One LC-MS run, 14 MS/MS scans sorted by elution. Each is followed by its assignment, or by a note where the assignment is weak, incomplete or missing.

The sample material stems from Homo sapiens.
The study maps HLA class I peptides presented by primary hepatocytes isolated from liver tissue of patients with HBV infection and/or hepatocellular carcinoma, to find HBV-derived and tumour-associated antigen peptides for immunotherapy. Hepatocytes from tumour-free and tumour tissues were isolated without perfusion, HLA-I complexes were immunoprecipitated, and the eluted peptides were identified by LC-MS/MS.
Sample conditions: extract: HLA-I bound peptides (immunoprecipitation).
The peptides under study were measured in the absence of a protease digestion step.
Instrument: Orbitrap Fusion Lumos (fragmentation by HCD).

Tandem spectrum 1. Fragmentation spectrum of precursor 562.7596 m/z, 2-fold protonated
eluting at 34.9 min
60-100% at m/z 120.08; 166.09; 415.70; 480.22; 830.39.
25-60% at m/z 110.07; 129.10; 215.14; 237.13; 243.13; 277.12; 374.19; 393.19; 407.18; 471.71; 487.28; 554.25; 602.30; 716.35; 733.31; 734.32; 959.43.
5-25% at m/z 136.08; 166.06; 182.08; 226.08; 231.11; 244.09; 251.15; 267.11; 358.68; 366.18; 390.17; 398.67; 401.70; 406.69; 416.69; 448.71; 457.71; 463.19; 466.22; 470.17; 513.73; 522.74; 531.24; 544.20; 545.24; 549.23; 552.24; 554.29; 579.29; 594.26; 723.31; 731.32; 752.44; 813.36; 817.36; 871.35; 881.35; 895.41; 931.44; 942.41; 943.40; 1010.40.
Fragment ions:
- Imm-H, 110.07
- Imm-F, 120.08
- y1, 166.09
- int(NE-H2O), 226.08
- b2, 237.13
- int(NE), 244.09
- int(HL), 251.15
- y2-H2O, 277.12
- b6 2+, 358.68
- int(HLD), 366.18
- b3, 374.19
- b7-H2O 2+, 406.69
- b7-NH3 2+, 407.18
- b7 2+, 415.70
- b8-NH3 2+, 471.71
- b8 2+, 480.22
- b4, 487.28
- precursor-NH3 2+, 554.25
- b5, 602.30
- b6, 716.35
- y6-H2O, 733.31
- b7-NH3, 813.36
- b7, 830.39
- y7-NH3, 871.35
- a8, 931.44
- b8-NH3, 942.41
- b8, 959.43
Interpretation: VHHLDNNEF
ID confidence: near certain, 99%
Chemical formula: C49H69N15O16; Precursor error: -0.0 ppm; Cleavages seen: 7 of 8; Precursor neutral mass: 1123.505 Da

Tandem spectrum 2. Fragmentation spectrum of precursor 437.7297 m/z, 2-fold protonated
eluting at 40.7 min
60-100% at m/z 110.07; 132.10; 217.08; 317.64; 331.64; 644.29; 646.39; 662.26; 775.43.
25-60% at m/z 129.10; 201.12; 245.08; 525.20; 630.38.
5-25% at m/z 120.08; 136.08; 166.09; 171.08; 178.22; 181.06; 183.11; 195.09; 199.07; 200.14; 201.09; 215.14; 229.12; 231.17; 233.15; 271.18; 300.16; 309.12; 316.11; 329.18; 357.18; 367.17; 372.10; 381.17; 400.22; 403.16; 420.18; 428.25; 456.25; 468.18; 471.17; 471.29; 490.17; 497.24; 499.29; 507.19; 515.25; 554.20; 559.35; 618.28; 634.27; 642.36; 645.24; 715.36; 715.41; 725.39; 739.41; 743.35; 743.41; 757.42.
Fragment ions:
- y1, 132.10
- a2, 217.08
- y2, 231.17
- b2, 245.08
- int(AKA), 271.18
- int(AEV), 300.16
- b3, 316.11
- int(EAK), 329.18
- int(EAKA), 400.22
- int(KAEV), 428.25
- b5-H2O, 497.24
- b5, 515.25
- y5, 559.35
- y6, 630.38
- b6, 644.29
- a7, 715.36
- b7, 743.35
Interpretation: DEAKAEVL
ID confidence: likely, 80%
Precursor neutral mass: 873.445 Da

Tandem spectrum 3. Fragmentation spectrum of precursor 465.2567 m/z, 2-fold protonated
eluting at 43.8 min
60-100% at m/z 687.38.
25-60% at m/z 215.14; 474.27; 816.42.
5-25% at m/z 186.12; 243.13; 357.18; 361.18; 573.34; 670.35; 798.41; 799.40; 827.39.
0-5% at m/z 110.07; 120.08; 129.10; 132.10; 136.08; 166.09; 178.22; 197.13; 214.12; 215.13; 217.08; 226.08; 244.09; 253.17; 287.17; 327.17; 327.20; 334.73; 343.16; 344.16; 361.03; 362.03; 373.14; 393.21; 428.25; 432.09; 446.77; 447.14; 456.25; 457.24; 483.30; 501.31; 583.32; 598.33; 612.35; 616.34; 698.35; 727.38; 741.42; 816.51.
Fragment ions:
- int(NV-CO), 186.12
- int(NV), 214.12
- a2, 215.14
- int(EN-H2O), 226.08
- b2, 243.13
- int(EN), 244.09
- y5 2+, 287.17
- int(NVI), 327.20
- int(ENV), 343.16
- y3-NH3, 344.16
- b3, 357.18
- y3, 361.18
- a4, 428.25
- b4, 456.25
- y4-NH3, 457.24
- y4, 474.27
- int(NVIR), 483.30
- y5, 573.34
- y6-NH3, 670.35
- y6, 687.38
- y7-H2O, 798.41
- y7-NH3, 799.40
- y7, 816.42
Interpretation: LENVIRDA
ID confidence: very likely, 90%
Chemical formula: C39H68N12O14; Precursor error: +1.1 ppm; Cleavages seen: 5 of 7; Precursor neutral mass: 928.499 Da

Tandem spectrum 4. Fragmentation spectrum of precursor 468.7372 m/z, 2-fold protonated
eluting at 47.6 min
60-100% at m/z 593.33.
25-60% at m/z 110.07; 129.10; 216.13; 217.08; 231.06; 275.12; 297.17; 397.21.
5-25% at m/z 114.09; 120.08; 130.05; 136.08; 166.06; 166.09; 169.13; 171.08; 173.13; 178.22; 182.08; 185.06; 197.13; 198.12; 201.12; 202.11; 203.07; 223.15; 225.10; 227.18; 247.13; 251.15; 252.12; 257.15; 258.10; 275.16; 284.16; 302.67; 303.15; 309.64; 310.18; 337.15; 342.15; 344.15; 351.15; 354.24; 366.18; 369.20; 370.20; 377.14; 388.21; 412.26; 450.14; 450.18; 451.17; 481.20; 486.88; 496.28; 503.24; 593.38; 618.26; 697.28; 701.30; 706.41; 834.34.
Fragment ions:
- Imm-Y, 136.08
- y1, 182.08
- a2, 203.07
- b2, 231.06
- int(PVS), 284.16
- y5 2+, 297.17
- y2, 310.18
- b3, 344.15
- y3, 397.21
- int(PVSK), 412.26
- y4, 496.28
- y5, 593.33
- y6, 706.41
Interpretation: DDLPVSKY
ID confidence: near certain, 98%
Chemical formula: C42H65N9O15; Precursor error: -0.2 ppm; Cleavages seen: 6 of 7; Precursor neutral mass: 935.460 Da

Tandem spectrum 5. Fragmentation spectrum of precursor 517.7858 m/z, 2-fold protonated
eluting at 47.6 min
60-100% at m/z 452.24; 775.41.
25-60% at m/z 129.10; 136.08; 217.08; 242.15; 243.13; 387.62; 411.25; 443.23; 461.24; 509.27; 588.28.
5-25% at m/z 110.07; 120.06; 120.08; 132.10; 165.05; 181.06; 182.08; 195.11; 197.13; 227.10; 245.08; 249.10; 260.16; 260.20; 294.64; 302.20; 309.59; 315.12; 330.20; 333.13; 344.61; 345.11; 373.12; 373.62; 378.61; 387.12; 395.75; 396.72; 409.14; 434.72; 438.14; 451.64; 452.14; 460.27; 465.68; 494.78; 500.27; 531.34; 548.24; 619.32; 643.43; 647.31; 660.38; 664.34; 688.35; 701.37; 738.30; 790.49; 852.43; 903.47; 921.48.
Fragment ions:
- Imm-F, 120.08
- y1, 132.10
- a2, 217.08
- y2-H2O, 242.15
- y2-NH3, 243.13
- b2, 245.08
- y2, 260.16
- y6 2+, 395.75
- b7-H2O 2+, 443.23
- b7 2+, 452.24
- y7 2+, 460.27
- precursor-NH3 2+, 509.27
- int(FRVK), 531.34
- b4, 548.24
- a5, 619.32
- y5, 643.43
- b5, 647.31
- b6, 775.41
- y6, 790.49
- b7, 903.47
Interpretation: DEFRVKQL
ID confidence: near certain, 98%
Chemical formula: C46H75N13O14; Precursor error: +1.4 ppm; Cleavages seen: 7 of 7; Precursor neutral mass: 1033.557 Da

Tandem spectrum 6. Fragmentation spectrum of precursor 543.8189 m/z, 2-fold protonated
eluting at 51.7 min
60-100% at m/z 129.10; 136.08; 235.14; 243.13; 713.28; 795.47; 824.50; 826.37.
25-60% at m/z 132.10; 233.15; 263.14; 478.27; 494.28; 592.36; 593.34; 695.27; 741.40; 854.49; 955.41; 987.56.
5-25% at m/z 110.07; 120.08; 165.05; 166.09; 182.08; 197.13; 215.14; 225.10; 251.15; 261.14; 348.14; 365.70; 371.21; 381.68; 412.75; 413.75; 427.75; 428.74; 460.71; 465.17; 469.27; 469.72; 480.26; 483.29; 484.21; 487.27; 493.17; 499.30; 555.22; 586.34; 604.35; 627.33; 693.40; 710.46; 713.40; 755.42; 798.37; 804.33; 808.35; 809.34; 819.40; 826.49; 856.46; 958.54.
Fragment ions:
- Imm-H, 110.07
- y1, 132.10
- Imm-Y, 136.08
- y2-H2O, 215.14
- y2, 233.15
- a2, 235.14
- int(HI), 251.15
- b2, 263.14
- b6 2+, 371.21
- y7 2+, 412.75
- b7 2+, 427.75
- b8-H2O 2+, 469.27
- b8 2+, 478.27
- y4, 483.29
- y8 2+, 494.28
- b5-H2O, 586.34
- b5, 604.35
- y6, 710.46
- b6, 741.40
- y7, 824.50
- a7, 826.49
- b7, 854.49
- y8, 987.56
Interpretation: VYNKVHITL
ID confidence: near certain, 99%
Chemical formula: C51H83N13O13; Precursor error: -0.1 ppm; Cleavages seen: 7 of 8; Precursor neutral mass: 1085.623 Da

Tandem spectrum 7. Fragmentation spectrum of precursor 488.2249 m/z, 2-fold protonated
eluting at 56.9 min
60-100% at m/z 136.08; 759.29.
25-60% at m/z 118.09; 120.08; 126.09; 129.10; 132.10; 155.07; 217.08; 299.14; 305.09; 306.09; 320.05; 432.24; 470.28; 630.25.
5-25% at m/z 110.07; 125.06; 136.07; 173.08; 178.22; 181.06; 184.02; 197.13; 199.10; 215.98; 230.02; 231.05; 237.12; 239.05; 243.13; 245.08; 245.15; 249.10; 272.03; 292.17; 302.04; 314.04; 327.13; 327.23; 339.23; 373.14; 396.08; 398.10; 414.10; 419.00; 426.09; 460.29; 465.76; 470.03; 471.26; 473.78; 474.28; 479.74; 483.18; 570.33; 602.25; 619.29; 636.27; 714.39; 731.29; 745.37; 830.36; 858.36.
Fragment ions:
- Imm-H, 110.07
- y1, 118.09
- Imm-F, 120.08
- a2, 217.08
- b2, 245.08
- b4, 483.18
- b5, 630.25
- b6, 759.29
- a7, 830.36
- b7, 858.36
Interpretation: DETHFEVV
ID confidence: likely, 75%
Precursor neutral mass: 974.435 Da

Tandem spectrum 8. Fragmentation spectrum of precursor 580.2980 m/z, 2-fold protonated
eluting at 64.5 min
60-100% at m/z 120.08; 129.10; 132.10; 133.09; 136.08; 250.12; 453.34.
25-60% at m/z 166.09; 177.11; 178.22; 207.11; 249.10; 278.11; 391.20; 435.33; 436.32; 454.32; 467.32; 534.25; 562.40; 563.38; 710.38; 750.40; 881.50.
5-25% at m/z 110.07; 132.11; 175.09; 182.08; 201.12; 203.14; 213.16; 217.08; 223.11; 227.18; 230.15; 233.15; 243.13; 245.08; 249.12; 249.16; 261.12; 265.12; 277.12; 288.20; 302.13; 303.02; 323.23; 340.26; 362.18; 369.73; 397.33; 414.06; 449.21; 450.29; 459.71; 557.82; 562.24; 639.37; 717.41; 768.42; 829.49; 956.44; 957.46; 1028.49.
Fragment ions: none
Interpretation: no peptide assigned
Precursor neutral mass: 1158.581 Da

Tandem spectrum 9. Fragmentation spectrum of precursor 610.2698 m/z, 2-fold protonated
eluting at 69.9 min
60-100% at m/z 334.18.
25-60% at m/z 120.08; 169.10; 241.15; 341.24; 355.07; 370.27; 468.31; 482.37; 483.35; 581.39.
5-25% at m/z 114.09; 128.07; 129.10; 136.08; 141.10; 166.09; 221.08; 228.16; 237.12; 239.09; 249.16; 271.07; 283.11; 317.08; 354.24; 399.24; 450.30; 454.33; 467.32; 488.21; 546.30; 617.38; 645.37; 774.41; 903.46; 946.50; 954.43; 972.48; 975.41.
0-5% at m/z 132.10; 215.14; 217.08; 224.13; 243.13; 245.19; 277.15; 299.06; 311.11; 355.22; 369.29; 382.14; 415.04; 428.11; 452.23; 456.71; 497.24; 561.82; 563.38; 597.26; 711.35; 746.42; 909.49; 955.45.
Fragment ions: none
Interpretation: unidentified
Precursor neutral mass: 1218.525 Da

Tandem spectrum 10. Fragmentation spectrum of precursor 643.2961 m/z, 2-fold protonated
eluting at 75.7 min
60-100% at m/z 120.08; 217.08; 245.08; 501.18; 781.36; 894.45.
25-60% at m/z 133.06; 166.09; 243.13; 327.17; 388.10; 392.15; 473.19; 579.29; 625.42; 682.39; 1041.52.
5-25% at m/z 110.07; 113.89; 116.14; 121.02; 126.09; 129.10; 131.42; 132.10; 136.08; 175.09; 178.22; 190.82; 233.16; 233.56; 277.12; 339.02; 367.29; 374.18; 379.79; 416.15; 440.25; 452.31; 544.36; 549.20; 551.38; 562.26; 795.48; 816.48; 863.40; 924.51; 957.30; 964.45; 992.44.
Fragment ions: none
Interpretation: unassigned
Precursor neutral mass: 1284.578 Da

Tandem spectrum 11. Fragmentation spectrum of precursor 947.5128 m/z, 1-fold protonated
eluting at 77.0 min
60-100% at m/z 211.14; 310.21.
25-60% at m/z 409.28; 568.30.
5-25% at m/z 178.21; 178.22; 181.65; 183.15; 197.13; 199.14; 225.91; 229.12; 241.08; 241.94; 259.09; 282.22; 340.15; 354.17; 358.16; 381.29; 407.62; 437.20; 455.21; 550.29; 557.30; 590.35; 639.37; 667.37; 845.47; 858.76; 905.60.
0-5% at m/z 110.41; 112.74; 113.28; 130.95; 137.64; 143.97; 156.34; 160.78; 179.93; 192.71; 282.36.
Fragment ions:
- b2, 259.09
- int(VPL), 310.21
- b3, 358.16
- int(VPLV), 409.28
- b4-H2O, 437.20
- b4, 455.21
- b5-H2O, 550.29
- b5, 568.30
- y5, 590.35
- a6, 639.37
- b6, 667.37
Interpretation: EEVPLVVY
ID confidence: very likely, 95%
Chemical formula: C45H70N8O14; Precursor error: +4.6 ppm; Cleavages seen: 5 of 7; Precursor neutral mass: 946.506 Da

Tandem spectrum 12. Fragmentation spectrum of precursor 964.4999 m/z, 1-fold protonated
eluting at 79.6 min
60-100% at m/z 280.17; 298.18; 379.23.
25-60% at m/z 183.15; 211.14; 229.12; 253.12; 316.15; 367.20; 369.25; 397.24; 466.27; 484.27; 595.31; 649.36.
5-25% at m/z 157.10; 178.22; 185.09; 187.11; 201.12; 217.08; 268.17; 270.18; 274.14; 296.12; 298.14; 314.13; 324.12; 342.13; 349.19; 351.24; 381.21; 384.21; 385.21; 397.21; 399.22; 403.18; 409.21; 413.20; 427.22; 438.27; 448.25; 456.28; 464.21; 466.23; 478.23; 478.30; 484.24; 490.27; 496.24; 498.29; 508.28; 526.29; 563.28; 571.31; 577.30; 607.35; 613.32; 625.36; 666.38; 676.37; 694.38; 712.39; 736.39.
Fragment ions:
- a2, 201.12
- b2, 229.12
- y2, 253.12
- int(SVS), 274.14
- int(SPL-H2O), 280.17
- int(ESP-H2O), 296.12
- int(SPL), 298.18
- int(ESP), 314.13
- b3, 316.15
- a4, 385.21
- int(PLSV), 397.24
- b4, 413.20
- int(ESPL), 427.22
- int(PLSVS), 484.27
- a5, 498.29
- b5-H2O, 508.28
- b5, 526.29
- b6-H2O, 595.31
- b6, 613.32
- y6, 649.36
- b7-H2O, 694.38
- b7, 712.39
- y7, 736.39
Interpretation: VESPLSVSF
ID confidence: near certain, 99%
Chemical formula: C44H69N9O15; Precursor error: +1.4 ppm; Cleavages seen: 6 of 8; Precursor neutral mass: 963.493 Da

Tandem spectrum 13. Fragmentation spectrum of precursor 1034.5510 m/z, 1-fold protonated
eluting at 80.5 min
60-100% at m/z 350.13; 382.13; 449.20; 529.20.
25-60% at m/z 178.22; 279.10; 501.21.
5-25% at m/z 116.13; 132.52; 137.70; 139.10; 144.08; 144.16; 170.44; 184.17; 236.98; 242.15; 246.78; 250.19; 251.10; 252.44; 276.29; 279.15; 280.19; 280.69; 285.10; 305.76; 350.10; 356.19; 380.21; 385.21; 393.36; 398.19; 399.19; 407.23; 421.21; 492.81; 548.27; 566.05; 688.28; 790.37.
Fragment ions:
- y2-H2O, 242.15
- a2, 251.10
- b2, 279.10
- b3, 350.13
- y3-H2O, 356.19
- a4, 421.21
- b4, 449.20
- b5, 548.27
Interpretation: DYAVVLNQL
ID confidence: very likely, 85%
Chemical formula: C47H75N11O15; Precursor error: -0.7 ppm; Cleavages seen: 4 of 8; Precursor neutral mass: 1033.544 Da

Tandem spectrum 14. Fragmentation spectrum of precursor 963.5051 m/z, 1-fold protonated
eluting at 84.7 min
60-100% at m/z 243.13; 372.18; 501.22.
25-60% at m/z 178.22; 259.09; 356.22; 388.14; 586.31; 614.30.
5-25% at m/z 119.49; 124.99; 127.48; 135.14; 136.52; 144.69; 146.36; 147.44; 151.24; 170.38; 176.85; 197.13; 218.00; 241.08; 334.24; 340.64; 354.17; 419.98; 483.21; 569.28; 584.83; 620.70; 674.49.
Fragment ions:
- b2, 243.13
- int(EII), 356.22
- b3, 372.18
- int(EEE), 388.14
- b4-H2O, 483.21
- b4, 501.22
- a5, 586.31
- b5, 614.30
Interpretation: LEEEIIAF
ID confidence: very likely, 90%
Chemical formula: C45H70N8O15; Precursor error: +1.8 ppm; Cleavages seen: 4 of 7; Precursor neutral mass: 962.498 Da